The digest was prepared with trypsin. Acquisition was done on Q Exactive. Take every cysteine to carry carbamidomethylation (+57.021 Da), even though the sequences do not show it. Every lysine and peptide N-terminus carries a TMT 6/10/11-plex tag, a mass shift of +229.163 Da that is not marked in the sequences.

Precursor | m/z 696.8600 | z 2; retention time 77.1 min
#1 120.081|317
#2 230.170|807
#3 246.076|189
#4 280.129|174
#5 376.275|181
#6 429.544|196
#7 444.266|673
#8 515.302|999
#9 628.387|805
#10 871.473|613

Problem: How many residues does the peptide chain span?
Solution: Number of residues: 10.

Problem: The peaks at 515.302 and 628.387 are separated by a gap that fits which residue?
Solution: Subtraction gives 113.085, which matches the residue mass of leucine or isoleucine (L/I) (113.084).

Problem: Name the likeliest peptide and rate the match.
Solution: VDALQDEINF
Confidence in the match: 0.99

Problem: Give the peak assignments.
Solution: b(3) 515.30, whole tag 230.17, b(4) 628.39, b(2) 444.27, b(6) 871.47, imm. F 120.08, y(2) 280.13

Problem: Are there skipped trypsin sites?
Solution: None were missed.

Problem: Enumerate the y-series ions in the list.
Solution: y2.

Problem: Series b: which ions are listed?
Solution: b2, b3, b4 and b6.

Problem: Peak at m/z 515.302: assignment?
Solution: Ion b(3) is the peak at m/z 515.302: the first 3 residues (VDA), charge 1+.